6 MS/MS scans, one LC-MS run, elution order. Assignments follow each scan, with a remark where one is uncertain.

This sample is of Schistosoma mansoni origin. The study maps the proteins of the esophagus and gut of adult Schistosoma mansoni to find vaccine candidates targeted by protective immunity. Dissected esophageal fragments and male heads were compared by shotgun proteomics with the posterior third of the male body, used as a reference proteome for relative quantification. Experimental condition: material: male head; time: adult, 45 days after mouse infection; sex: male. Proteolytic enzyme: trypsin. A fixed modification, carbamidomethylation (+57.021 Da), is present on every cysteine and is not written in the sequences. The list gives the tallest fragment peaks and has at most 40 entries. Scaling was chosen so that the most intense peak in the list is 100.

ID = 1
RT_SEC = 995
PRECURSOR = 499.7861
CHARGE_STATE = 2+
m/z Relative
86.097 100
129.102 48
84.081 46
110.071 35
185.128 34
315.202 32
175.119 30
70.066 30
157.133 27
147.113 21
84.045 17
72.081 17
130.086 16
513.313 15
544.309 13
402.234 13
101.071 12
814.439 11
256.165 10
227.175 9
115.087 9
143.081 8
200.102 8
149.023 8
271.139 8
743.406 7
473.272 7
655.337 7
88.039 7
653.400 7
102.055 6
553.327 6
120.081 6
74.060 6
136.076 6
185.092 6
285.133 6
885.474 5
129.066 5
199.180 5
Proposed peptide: IAAAQAASPAK (very strong, 99%)
Calculated monoisotopic mass: 997.5556 Da; Error: +2.0 ppm; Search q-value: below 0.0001; Protein: Mucin-5AC-like (G4VSD6); Protein positions: 22-32; Organism: Schistosoma mansoni; Neutral mass: 997.558 Da
Labelled peaks:
y_1	147.113
y_3	315.202
y_4	402.234
y_5	473.272
y_6	544.309
y_8	743.406
y_9	814.439
y_10	885.474
b_2	185.128
b_3	256.165
y_1-H2O	129.102
y_1-NH3	130.086
y_7-NH3	655.337
a_2	157.133
int. AA-CO	115.087
int. AA	143.081
int. SP	185.092
int. AQ	200.102
int. AAQ	271.139
immonium P	70.066
immonium Q-NH3	84.045
immonium K-NH3	84.081
immonium L/I	86.097
immonium Q	101.071

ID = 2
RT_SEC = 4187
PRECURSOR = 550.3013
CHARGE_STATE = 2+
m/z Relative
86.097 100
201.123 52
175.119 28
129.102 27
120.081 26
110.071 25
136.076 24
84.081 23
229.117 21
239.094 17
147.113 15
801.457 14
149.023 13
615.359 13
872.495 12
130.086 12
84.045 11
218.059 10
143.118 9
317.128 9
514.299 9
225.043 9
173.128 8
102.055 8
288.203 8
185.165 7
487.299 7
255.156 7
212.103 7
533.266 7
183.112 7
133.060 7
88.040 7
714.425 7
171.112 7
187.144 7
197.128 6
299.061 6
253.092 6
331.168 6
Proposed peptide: CGVVGLPNVGK (strong, 90%)
Calculated monoisotopic mass: 1098.5856 Da; Error: +2.3 ppm; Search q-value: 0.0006; Protein: Obg-like ATPase 1 (G4VSL7); Protein positions: 24-34; Organism: Schistosoma mansoni; Neutral mass: 1098.588 Da
Labelled peaks:
y_1	147.113
y_5	514.299
b_2	218.059
b_3	317.128
y_1-H2O	129.102
y_1-NH3	130.086
immonium K-NH3	84.081
immonium L/I	86.097

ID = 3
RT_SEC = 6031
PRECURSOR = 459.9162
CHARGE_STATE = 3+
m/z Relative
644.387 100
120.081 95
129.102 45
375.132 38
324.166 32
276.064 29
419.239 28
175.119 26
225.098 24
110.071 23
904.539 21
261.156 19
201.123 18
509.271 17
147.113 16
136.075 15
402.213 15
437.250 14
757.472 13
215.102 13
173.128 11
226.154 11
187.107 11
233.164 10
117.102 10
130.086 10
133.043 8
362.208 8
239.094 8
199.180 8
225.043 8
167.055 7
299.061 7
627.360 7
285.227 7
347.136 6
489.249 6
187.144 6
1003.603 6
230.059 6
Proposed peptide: VCDVFIPKPFR (very strong, 98%)
Calculated monoisotopic mass: 1376.7275 Da; Error: -0.5 ppm; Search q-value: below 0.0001; Neutral mass: 1376.727 Da
Labelled peaks:
y_1	175.119
y_3	419.239
y_5	644.387
y_6	757.472
y_7	904.539
y_8	1003.603
b_3	375.132
y_3-NH3	402.213
y_5-NH3	627.360
a_3	347.136
int. DV-CO	187.107
int. DV	215.102
int. PK	226.154
int. CD	276.064
immonium F	120.081
immonium C(cam)	133.043

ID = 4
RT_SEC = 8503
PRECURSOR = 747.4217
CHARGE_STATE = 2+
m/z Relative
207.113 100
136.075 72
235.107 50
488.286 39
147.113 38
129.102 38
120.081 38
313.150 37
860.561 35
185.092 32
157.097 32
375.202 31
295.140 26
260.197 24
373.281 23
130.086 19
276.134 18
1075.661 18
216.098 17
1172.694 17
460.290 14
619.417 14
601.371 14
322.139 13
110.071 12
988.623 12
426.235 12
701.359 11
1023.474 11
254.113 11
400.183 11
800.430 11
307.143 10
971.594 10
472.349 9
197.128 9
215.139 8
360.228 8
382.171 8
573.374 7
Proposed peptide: AYSPSQIGAFVLIK (very strong, 99%)
Calculated monoisotopic mass: 1492.8290 Da; Error: -0.1 ppm; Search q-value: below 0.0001; Protein: Putative heat shock protein 70 (Hsp70) (A0A3Q0KK62); Protein positions: 137-150; Organism: Schistosoma mansoni; Neutral mass: 1492.829 Da
Labelled peaks:
y_1	147.113
y_2	260.197
y_3	373.281
y_4	472.349
y_5	619.417
y_8	860.561
y_9	988.623
y_11	1172.694
b_2	235.107
b_3	322.139
y_1-H2O	129.102
y_1-NH3	130.086
y_9-NH3	971.594
a_2	207.113
int. SP-CO	157.097
int. SP	185.092
int. SQ	216.098
int. GAF	276.134
int. PSQ-H2O	295.140
int. PSQ	313.150
int. FVL	360.228
int. GAFV	375.202
int. SPSQ	400.183
int. PSQI	426.235
immonium F	120.081
immonium Y	136.075

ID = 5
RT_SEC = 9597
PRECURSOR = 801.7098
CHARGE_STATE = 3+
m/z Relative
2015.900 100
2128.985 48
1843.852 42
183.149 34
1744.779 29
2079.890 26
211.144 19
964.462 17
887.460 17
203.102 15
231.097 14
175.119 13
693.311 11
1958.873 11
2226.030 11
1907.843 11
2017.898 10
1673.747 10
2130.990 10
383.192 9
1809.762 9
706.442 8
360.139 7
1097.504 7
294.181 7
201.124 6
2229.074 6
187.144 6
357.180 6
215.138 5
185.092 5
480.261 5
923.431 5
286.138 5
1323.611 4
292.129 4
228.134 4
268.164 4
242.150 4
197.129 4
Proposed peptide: LPIGDVATQFFADRDM[+15.9949]FCAGR (weak, 60%)
Neutral mass: 2402.108 Da
Labelled peaks:
y_1	175.119
y_16	1907.843
y_18	2079.890
b_2	211.144
y_6-CH4SO	693.311
y_14-CH4SO	1673.747
y_15-CH4SO	1744.779
y_16-CH4SO	1843.852
y_17-CH4SO	1958.873
y_18-CH4SO	2015.900
y_19-CH4SO	2128.985
y_20-CH4SO	2226.030
a_2	183.149

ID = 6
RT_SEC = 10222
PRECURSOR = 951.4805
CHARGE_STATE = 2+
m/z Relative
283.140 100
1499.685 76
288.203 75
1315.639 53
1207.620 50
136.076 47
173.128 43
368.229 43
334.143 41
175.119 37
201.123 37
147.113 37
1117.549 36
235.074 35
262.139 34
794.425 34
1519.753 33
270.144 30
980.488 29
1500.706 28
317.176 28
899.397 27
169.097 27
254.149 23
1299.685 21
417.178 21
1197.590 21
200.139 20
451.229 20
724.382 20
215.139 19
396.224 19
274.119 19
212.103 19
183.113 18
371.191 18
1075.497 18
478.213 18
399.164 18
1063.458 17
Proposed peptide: M[+15.9949]SVTFIGNSTAIQELFK (strong, 90%)
Calculated monoisotopic mass: 1900.9605 Da; Error: -7.4 ppm; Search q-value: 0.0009; Neutral mass: 1900.946 Da
Labelled peaks:
y_1	147.113
y_11	1207.620
b_2	235.074
b_3	334.143
b_3-CH4SO	270.144
b_4-CH4SO	371.191
b_4-H2O	417.178